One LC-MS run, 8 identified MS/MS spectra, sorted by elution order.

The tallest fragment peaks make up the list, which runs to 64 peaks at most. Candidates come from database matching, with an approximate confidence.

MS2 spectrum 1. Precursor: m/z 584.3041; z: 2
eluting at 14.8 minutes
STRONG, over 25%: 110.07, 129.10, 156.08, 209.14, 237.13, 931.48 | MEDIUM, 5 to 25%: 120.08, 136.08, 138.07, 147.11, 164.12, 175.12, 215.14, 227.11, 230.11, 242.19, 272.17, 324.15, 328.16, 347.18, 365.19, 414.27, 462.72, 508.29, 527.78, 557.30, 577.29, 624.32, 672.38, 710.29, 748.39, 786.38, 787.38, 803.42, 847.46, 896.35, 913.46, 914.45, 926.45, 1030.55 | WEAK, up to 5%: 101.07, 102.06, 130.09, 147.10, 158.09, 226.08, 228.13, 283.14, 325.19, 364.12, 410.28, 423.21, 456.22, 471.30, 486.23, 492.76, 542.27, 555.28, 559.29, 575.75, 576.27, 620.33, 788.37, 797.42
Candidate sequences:
* HVQMLNNVGR	0.90
Mods: none
Theoretical neutral mass: 1166.5979 Da
Source protein: Uncharacterized protein (CHLRE_04g225200v5, A0A2K3DUK2)
Residues whose order the peaks leave open: N6-G9
Fragment matches: imm Q (101.07) | imm H (110.07) | y1-NH3+ (158.09) | y1+ (175.12) | a2+ (209.14) | internal VQ (228.13) | b2+ (237.13) | internal NNV (328.16) | b3-H2O+ (347.18) | b3+ (365.19) | y5-NH3+ (542.27) | y5+ (559.29) | y6+ (672.38) | y7+ (803.42) | y8-NH3+ (914.45) | y8+ (931.48) | y9+ (1030.55)

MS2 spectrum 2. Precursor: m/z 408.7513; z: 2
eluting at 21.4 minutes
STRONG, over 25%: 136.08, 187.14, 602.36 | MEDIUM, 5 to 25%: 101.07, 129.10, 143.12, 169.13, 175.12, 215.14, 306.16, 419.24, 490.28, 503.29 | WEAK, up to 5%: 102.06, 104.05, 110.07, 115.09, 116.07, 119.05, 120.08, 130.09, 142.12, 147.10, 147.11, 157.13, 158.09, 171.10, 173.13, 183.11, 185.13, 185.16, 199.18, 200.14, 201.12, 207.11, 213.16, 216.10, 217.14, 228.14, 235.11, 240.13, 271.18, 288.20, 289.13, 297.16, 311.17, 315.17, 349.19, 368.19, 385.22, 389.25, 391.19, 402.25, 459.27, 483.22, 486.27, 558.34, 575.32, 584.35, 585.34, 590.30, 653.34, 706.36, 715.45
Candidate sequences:
* TLISNLR	0.95
Mods: none
Theoretical neutral mass: 815.4865 Da
Source protein: ATP-dependent DNA ligase family profile domain-containing protein (CHLRE_06g278177v5, A0A2K3DP21)
Residues whose order the peaks leave open: I3-S4
Fragment matches: y1-NH3+ (158.09) | internal IS-CO (173.13) | y1+ (175.12) | internal IS-H2O (183.11) | a2+ (187.14) | internal NL-CO (200.14) | internal IS (201.12) | b2+ (215.14) | internal NL (228.14) | y2-NH3+ (271.18) | y2+ (288.20) | internal ISN-H2O (297.16) | internal ISN (315.17) | y3-NH3+ (385.22) | y3+ (402.25) | y5-H2O+ (584.35) | y5-NH3+ (585.34) | y5+ (602.36) | y6+ (715.45)

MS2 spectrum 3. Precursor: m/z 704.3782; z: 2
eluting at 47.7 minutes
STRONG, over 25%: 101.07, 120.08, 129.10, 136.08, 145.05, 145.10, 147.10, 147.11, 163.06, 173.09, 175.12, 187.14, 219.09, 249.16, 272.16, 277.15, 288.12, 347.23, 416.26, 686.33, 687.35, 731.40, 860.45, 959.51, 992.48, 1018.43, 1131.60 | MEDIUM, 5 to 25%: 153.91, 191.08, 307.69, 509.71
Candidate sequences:
* YLTAVEIEEGRK	0.90
Mods: none
Theoretical neutral mass: 1406.7405 Da
Source protein: Flagellar associated protein (CHLRE_03g171900v5, A0A2K3DX53)
Residues whose order the peaks leave open: Y1-L2, T3-A4, I7-R11
Fragment matches: y1-H2O+ (129.10) | imm Y (136.08) | y1+ (147.11) | a2+ (249.16) | internal TAV (272.16) | b2+ (277.15) | y6+ (731.40) | y7+ (860.45) | y8+ (959.51) | y10+ (1131.60)

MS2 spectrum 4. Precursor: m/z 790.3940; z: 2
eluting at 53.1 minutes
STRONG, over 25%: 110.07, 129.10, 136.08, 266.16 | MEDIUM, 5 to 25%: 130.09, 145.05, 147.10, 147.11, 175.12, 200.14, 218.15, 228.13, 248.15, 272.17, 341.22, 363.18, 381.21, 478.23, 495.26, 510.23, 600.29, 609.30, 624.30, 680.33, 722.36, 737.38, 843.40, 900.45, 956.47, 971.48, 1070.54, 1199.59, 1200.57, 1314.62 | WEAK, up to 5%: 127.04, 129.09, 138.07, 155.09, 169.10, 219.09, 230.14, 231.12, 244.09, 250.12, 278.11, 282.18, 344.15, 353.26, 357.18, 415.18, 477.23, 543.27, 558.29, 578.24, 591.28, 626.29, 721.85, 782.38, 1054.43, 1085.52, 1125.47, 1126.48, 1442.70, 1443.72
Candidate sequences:
* HKDEVAYLENYAK	0.99
Mods: none
Theoretical neutral mass: 1578.7678 Da
Source protein: 28 kDa inner dynein arm light chain, axonemal (IDA4, Q39604)
Residues whose order the peaks leave open: D3-E4
Fragment matches: imm H (110.07) | y1-H2O+ (129.10) | y1-NH3+ (130.09) | imm Y (136.08) | y1+ (147.11) | y2-H2O+ (200.14) | y2+ (218.15) | internal EN (244.09) | b2-H2O+ (248.15) | internal NY-CO (250.12) | b2+ (266.16) | internal NY (278.11) | internal LEN (357.18) | b3-H2O+ (363.18) | y3+ (381.21) | internal DEVA (415.18) | internal AYLE (477.23) | y4-NH3+ (478.23) | y4+ (495.26) | b4+ (510.23) | b9++ (543.27) | b5-H2O+ (591.28) | b10++ (600.29) | b5+ (609.30) | y5+ (624.30) | b6+ (680.33) | y12++ (721.85) | y6+ (737.38) | b7+ (843.40) | y7+ (900.45) | b8+ (956.47) | y8+ (971.48) | y9+ (1070.54) | b9+ (1085.52) | y11+ (1314.62) | y12+ (1442.70) | y12+ isotope (1443.72)

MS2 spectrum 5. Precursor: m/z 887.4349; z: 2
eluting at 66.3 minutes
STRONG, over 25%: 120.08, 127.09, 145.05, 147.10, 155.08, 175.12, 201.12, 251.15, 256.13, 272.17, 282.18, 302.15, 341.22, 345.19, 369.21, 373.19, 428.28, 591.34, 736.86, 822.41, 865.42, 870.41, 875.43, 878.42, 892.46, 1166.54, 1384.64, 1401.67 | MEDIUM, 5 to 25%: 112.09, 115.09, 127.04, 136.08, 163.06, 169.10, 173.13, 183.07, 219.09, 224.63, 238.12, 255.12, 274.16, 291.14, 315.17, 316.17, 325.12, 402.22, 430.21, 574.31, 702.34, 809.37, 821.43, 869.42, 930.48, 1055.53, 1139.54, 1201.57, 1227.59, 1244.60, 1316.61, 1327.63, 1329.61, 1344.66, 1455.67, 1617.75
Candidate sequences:
* GPFAGTSTYATEYRPR	0.99
Mods: none
Theoretical neutral mass: 1772.8482 Da
Source protein: Uncharacterized protein (CHLRE_06g278194v5, A8J907)
Residues whose order the peaks leave open: G1-P2, T6-T8, T11-E12, Y13-R14
Fragment matches: imm R-NH3 (112.09) | imm F (120.08) | a2+ (127.09) | imm Y (136.08) | b2+ (155.08) | y1+ (175.12) | y2+ (272.17) | a3+ (274.16) | b3+ (302.15) | internal PFA (316.17) | a4+ (345.19) | b4+ (373.19) | b5+ (430.21) | y4-NH3+ (574.31) | y4+ (591.34) | y13++ (736.86) | y6+ (821.43) | y7-NH3+ (875.43) | p-H2O++ (878.42) | y7+ (892.46) | y8+ (1055.53) | y9-NH3+ (1139.54) | y11-NH3+ (1327.63) | y11+ (1344.66) | y12-NH3+ (1384.64) | y12+ (1401.67) | y13-NH3+ (1455.67)

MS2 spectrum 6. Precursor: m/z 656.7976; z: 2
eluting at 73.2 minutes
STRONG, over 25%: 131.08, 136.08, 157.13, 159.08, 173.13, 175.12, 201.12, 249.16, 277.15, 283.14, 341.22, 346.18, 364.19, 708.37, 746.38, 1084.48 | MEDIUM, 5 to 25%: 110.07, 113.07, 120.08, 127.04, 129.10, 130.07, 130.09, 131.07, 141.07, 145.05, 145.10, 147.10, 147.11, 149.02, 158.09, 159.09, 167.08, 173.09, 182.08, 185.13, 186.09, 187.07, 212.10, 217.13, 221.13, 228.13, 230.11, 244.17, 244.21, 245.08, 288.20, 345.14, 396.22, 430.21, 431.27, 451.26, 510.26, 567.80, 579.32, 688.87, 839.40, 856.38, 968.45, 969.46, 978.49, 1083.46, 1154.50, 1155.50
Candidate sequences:
* ASADEMEQYLR	0.99
Mods: none
Theoretical neutral mass: 1311.5765 Da
Source protein: Deleted in lung and esophageal cancer protein 1 Ig-like domain-containing protein (CHLRE_06g296850v5, A0A2K3DQM4)
Residues whose order the peaks leave open: A1-S2
Fragment matches: a2+ (131.08) | imm Y (136.08) | b2-H2O+ (141.07) | y1-NH3+ (158.09) | b2+ (159.08) | y1+ (175.12) | b3-H2O+ (212.10) | b3+ (230.11) | y2+ (288.20) | b4+ (345.14) | y5-NH3++ (346.18) | y3+ (451.26) | y4+ (579.32) | y5+ (708.37) | y6+ (839.40) | y7+ (968.45) | y9+ (1154.50) | y9+ isotope (1155.50)

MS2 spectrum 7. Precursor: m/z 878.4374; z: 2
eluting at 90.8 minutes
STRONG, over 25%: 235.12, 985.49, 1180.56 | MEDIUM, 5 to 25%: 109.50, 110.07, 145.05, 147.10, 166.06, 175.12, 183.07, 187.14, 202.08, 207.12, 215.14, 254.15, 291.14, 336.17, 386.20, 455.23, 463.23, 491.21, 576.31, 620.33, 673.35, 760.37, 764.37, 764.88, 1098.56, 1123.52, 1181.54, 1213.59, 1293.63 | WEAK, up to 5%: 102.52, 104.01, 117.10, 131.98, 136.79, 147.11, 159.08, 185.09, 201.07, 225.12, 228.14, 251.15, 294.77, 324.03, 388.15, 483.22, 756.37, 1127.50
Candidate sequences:
* DLPHLGPGAYDSTGVTR	0.90
Mods: none
Theoretical neutral mass: 1754.8588 Da
Source protein: Uncharacterized protein (CHLRE_12g486700v5, A0A2K3D2E6)
Residues whose order the peaks leave open: D1-L2, P3-H4, P7-D11, S12-T16
Fragment matches: imm H (110.07) | y1+ (175.12) | b4+ (463.23) | b5+ (576.31) | y6+ (620.33) | y15++ (764.37) | y15++ isotope (764.88) | y11+ (1123.52) | y12+ (1180.56) | y13+ (1293.63)
Likely co-fragmented peptide: GTLNSADIPGASPGC(cam)LAR, charge 2, m/z 878.94; its peaks: b2+ (159.08) | b4+ (386.20) | y6+ (673.35) | y7+ (760.37) | y10+ (985.49) | y12+ (1213.59)

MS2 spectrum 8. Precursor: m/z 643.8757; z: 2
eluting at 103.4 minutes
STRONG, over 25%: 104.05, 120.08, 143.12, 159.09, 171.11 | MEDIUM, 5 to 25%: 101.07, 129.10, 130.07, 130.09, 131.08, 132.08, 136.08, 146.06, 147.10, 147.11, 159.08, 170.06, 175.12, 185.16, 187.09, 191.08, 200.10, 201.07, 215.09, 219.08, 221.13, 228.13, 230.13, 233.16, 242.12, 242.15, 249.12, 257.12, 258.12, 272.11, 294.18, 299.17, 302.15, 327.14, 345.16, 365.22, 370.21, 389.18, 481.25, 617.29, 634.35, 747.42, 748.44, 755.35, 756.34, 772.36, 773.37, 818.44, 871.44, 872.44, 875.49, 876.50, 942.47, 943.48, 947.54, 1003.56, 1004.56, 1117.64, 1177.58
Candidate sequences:
* AVLGAQLSTLTGR	0.99
Mods: none
Theoretical neutral mass: 1285.7354 Da
Source protein: Cilia- and flagella-associated protein 43 (CHLRE_08g374700v5, A0A2K3DHL8)
Residues whose order the peaks leave open: A1-V2, G4-A5, S8-G12
Fragment matches: imm Q (101.07) | a2+ (143.12) | b2+ (171.11) | y1+ (175.12) | y7-H2O++ (365.22) | y6+ (634.35) | y7+ (747.42) | y8+ (875.49) | y10+ (1003.56)

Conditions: Sample: Chlamydomonas reinhardtii. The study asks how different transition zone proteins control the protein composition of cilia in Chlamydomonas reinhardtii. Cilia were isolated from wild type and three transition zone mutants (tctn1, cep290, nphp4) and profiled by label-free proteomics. Sample details: strain: 21gr (CC-1690, mt+); genotype: wild type; material: cilia. The protease used was trypsin. The peptide ions were fragmented by HCD; the mass spectrometer was Q Exactive HF.